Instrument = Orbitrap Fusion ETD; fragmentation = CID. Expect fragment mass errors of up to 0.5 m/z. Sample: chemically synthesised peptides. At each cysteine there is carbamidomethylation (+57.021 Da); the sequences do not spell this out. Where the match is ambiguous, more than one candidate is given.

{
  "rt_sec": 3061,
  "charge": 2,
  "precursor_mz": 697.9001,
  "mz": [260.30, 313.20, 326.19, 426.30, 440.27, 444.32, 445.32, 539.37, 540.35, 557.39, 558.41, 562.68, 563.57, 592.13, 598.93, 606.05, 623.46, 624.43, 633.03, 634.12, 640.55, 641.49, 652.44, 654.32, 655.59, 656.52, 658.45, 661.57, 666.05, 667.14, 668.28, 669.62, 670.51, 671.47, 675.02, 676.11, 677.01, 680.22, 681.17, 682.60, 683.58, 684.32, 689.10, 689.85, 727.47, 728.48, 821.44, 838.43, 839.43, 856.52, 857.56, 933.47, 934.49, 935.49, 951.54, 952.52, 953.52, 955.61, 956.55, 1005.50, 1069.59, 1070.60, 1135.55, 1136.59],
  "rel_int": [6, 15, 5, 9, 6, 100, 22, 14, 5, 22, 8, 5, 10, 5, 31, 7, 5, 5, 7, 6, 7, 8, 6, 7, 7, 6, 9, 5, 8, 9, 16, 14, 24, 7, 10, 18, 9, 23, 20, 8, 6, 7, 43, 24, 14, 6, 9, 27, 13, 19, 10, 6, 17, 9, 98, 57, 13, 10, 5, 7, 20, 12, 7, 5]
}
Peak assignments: 260.30 [y2+ +KI], 444.32 [y4+ +PS], 557.39 [y5+ +L], 670.51 [y6+ +L], 727.47 [y7+ +G], 856.52 [y8+ +E], 955.61 [y9+ +V], 1069.59 [y10+ +N], 640.55 [y12++ +PI], 326.19 [b3+ +DPI], 440.27 [b4+ +N], 668.28 [b6+ +VE], 838.43 [b8+ +GL], 951.54 [b9+ +L], 1135.55 [b11+ +PS], 426.30 [y4-H2O+], 652.44 [y6-H2O+], 821.44 [b8-NH3+], 933.47 [b9-H2O+], 934.49 [b9-NH3+], 539.37 [b5+ or y5-H2O+], 689.10 [prec-H2O++], 445.32 [y4+ iso1], 558.41 [y5+ iso1], 671.47 [y6+ iso1], 728.48 [y7+ iso1], 839.43 [b8+ iso1], 857.56 [y8+ iso1], 935.49 [b9-NH3+ iso1], 952.52 [b9+ iso1], 956.55 [y9+ iso1], 1070.60 [y10+ iso1], 1136.59 [b11+ iso1]
Proposed sequence: DPINVEGLLPSKI
Confidence: confident
PTMs: none | Error: +2.8 ppm | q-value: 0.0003 | Precursor neutral mass: 1393.786 Da | Cleavage: one end was not made by the enzyme | Residues the ladder does not order: P2-I3, P10-S11, K12-I13